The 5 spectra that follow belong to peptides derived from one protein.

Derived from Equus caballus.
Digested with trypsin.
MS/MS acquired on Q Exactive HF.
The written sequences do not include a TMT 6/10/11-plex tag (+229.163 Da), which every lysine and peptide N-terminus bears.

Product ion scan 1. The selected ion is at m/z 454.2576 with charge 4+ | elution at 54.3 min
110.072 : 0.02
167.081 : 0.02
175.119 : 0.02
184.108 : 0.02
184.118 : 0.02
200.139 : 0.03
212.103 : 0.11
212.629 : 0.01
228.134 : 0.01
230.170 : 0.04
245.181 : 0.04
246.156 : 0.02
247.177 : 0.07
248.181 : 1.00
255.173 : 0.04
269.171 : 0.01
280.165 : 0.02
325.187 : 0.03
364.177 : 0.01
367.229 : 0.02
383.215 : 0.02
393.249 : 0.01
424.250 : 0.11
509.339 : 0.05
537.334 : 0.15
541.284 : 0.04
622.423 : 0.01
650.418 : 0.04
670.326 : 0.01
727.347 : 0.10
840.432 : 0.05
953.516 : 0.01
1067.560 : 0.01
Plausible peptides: {"HGLIPNLLGEGTHAR": 0.99}
Fragment assignments: 110.07 imm H, 175.12 y1+, 184.12 b1++, 212.63 b2++, 230.17 whole tag, 246.16 y2+, 269.17 b3++, 325.19 internal-IPN, 364.18 y7++, 367.23 b1+, 383.22 y3+, 424.25 b2+, 509.34 a3+, 537.33 b3+, 541.28 y5+, 622.42 a4+, 650.42 b4+, 670.33 y6+, 727.35 y7+, 840.43 y8+, 953.52 y9+, 1067.56 y10+

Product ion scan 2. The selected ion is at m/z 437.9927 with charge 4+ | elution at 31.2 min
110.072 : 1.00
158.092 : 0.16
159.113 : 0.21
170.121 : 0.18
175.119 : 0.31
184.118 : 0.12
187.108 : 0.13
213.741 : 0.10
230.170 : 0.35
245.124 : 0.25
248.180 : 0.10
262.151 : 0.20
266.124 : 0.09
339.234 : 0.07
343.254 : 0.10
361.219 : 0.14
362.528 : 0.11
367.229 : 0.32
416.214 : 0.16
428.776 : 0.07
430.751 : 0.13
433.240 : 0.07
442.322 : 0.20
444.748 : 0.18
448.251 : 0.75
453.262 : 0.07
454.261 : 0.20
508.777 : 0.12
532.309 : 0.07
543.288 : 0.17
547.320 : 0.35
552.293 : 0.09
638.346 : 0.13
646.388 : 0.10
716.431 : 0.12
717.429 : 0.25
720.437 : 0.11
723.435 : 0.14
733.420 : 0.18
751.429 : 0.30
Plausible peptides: {"HSPSIHQSVVSVSR": 0.99}
Fragment assignments: 110.07 imm H, 158.09 y1-NH3+, 159.11 internal-SV-CO, 175.12 y1+, 184.12 b1++, 187.11 internal-SV, 230.17 whole tag, 245.12 y2-NH3+, 262.15 y2+, 266.12 internal-HQ, 339.23 a1+, 361.22 y3+, 367.23 b1+, 444.75 b6++, 448.25 y4+, 454.26 b2+, 508.78 b7++, 543.29 b8-H2O++, 547.32 y5+, 552.29 b8++, 638.35 b4+, 646.39 y6+, 723.44 a5+, 733.42 y7+, 751.43 b5+

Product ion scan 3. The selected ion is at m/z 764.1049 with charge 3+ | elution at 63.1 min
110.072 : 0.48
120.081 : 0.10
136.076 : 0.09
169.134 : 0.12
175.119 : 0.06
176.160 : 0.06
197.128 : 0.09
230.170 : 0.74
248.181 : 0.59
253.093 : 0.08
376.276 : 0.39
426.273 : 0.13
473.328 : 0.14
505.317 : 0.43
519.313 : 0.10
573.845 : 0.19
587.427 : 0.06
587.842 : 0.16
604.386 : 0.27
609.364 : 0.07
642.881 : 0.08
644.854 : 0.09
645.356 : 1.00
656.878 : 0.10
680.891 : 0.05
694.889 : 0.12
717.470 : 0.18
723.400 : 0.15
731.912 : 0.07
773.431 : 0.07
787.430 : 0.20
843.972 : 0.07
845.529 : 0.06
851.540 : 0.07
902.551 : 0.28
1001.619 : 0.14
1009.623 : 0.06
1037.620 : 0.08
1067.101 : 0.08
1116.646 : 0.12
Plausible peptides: {"KYTWHDVGQLVEK": 0.99}
Fragment assignments: 110.07 imm H, 136.08 imm Y, 230.17 whole tag, 253.09 internal-HD, 376.28 y1+, 426.27 b3++, 505.32 y2+, 519.31 b4++, 587.43 b1+, 587.84 b5++, 604.39 y3+, 645.36 b6++, 694.89 b7++, 717.47 y4+, 723.40 b8++, 787.43 b9++, 843.97 b10++, 845.53 y5+, 851.54 b3+, 902.55 y6+, 1001.62 y7+, 1009.62 a4+, 1037.62 b4+, 1116.65 y8+

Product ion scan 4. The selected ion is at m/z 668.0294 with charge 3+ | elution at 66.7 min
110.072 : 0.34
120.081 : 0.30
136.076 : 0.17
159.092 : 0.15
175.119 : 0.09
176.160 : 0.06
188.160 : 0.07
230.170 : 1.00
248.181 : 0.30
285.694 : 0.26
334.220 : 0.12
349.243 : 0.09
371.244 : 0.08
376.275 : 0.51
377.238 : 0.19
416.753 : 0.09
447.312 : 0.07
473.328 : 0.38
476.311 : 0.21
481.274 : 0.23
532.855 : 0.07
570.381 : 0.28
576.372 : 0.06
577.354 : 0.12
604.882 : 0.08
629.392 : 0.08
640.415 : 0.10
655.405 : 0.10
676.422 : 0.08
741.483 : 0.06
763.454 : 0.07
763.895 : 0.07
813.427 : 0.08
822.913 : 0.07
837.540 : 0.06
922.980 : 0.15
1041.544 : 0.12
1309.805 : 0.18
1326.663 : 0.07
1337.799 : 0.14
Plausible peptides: {"FVTVSYDEWNRK": 0.99}
Fragment assignments: 120.08 imm F, 136.08 imm Y, 159.09 imm W, 230.17 whole tag, 349.24 a1+, 376.28 y1+, 377.24 b1+, 416.75 y4++, 476.31 b2+, 481.27 y5++, 577.35 b3+, 629.39 y3-NH3+, 676.42 b4+, 763.45 b5+, 763.90 y10++, 813.43 y11++, 1041.54 b7+, 1326.66 y8+

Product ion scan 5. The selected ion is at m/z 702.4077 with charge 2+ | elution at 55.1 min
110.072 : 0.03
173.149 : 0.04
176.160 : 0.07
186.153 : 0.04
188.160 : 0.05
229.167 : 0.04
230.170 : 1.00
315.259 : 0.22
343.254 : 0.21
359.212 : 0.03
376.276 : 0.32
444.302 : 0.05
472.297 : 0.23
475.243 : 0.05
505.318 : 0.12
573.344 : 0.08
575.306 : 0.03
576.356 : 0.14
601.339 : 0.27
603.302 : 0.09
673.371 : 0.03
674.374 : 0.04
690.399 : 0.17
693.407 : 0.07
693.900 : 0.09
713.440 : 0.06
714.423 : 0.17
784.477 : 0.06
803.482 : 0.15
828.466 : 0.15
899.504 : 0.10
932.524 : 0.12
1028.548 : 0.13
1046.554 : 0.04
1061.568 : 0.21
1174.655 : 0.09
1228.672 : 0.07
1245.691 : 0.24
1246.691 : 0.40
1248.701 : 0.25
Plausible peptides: {"IEELNAEK": 0.99}
Fragment assignments: 230.17 whole tag, 315.26 a1+, 343.25 b1+, 376.28 y1+, 444.30 a2+, 472.30 b2+, 505.32 y2+, 573.34 a3+, 576.36 y3+, 601.34 b3+, 673.37 y4-NH3+, 690.40 y4+, 693.41 precursor-H2O++, 693.90 precursor-NH3++, 714.42 b4+, 803.48 y5+, 828.47 b5+, 899.50 b6+, 932.52 y6+, 1028.55 b7+, 1061.57 y7+

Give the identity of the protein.
Glycogen debranching enzyme (AGL, A8BQB4).